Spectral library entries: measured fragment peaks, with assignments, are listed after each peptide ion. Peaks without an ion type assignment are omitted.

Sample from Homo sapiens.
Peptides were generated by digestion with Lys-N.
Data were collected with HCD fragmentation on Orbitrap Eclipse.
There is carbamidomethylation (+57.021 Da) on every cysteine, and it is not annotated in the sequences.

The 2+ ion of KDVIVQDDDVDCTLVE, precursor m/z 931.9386
148.060	50 y(1)
185.165	35 int. VI-CO
213.158	35 int. VI
244.130	25 b(2)
247.129	100 y(2)
456.283	92 b(4)
555.349	99 b(5)
621.792	52 b(11) 2+
683.413	37 b(6)
798.432	30 b(7)
1028.491	64 b(9)
1127.572	94 b(10)
1242.592	68 b(11)
1485.646	54 b(13)-H2O
1503.675	41 b(13)
1504.673	51 b(13) isotope
1616.779	41 b(14)
Estimated confidence: 99%